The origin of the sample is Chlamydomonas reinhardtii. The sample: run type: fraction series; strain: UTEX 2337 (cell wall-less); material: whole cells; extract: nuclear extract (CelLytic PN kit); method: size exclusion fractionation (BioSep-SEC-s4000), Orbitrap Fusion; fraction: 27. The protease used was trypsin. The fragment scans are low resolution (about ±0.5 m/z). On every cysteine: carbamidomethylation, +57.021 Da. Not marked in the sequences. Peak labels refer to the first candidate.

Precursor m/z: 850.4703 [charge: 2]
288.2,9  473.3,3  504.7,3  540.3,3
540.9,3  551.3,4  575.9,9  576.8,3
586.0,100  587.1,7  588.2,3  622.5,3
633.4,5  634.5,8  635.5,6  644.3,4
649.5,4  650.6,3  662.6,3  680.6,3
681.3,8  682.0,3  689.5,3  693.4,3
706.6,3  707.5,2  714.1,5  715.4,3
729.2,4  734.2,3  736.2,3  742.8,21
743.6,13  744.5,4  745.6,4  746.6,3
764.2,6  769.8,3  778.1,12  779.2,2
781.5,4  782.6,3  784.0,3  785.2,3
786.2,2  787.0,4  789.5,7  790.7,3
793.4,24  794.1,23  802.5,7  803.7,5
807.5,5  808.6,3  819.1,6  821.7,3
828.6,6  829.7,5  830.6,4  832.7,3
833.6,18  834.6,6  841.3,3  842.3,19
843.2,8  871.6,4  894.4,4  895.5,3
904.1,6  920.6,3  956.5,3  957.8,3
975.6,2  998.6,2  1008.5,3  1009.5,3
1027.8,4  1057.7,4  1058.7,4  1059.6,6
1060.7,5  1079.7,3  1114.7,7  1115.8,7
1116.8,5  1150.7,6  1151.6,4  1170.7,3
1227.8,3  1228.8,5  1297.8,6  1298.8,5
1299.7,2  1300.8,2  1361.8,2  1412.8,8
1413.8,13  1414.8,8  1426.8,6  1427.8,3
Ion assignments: y2 288.2, b4 473.3, b5 586.0, b5 iso1 587.1, y6 715.4, y14++ 793.4, y7 828.6, parent-NH3++ 842.3, y8 956.5, y9 1057.7, y10 1114.7, y11 1227.8, b12 1297.8, b12 iso1 1298.8, b13 1412.8
Possible identities:
* DKNDIGTKIQALDIR, confident
PTMs: none; Molecular formula: C72H126N22O25; Monoisotopic mass: 1698.9264 Da; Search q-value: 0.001